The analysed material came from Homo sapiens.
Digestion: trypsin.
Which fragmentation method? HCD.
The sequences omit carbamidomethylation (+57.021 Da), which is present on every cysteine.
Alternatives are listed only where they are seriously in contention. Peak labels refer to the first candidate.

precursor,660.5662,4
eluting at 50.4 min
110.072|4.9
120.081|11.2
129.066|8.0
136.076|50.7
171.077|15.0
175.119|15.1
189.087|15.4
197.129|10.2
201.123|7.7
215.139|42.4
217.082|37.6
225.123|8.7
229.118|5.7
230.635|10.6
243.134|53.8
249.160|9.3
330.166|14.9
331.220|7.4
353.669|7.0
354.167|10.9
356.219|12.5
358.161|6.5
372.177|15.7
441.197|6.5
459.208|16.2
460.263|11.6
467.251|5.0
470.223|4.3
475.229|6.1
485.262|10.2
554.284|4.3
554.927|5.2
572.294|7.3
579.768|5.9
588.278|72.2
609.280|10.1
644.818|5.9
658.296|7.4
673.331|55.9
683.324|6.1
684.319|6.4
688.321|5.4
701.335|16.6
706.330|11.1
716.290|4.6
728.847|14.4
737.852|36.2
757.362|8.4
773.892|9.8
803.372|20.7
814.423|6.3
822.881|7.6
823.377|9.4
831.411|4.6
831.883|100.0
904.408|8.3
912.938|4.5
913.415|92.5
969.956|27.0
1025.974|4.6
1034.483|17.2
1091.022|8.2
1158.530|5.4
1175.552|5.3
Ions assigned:
- 175.119: y1
- 331.220: y2
- 460.263: y3
- 230.635: y3++
- 706.330: y5
- 353.669: y5++
- 475.229: y7++
- 1175.552: y9
- 588.278: y9++
- 644.818: y10++
- 673.331: y11++
- 737.852: y12++
- 803.372: y13++
- 831.883: y14++
- 554.927: y14+++
- 913.415: y15++
- 609.280: y15+++
- 969.956: y16++
- 1034.483: y17++
- 1091.022: y18++
- 217.082: b2
- 330.166: b3
- 459.208: b4
- 572.294: b5
- 701.335: b6
- 814.423: b7
- 688.321: y5-H2O
- 1158.530: y9-NH3
- 579.768: y9-NH3++
- 728.847: y12-H2O++
- 822.881: y14-H2O++
- 823.377: y14-NH3++
- 904.408: y15-H2O++
- 1025.974: y17-NH3++
- 441.197: b4-H2O
- 554.284: b5-H2O
- 683.324: b6-H2O
- 189.087: a2
- 201.123: internal DI-CO
- 215.139: internal IE-CO
- 225.123: internal IE-H2O
- 229.118: internal DI
- 243.134: internal IE
- 354.167: internal ELE-H2O
- 356.219: internal IEL
- 358.161: internal DIE
- 372.177: internal ELE
- 470.223: internal PEKD
- 485.262: internal IELE
- 716.290: internal PEKDMD
- 136.076: immonium Y
Candidates: {"TDIELEIYGMEGIPEKDMDERR": "high"}
Chemical formula: C111H179N29O41S2
Mass error: +3.9 ppm
Backbone bonds with an ion: 17 of 21
From protein: BUB3-interacting and GLEBS motif-containing protein ZNF207 (ZNF207, O43670)
Residues: 73-94
Protein's organism: Homo sapiens
Residues whose order the peaks leave open: T1-D2, P14-E15, K16-D17, M18-D19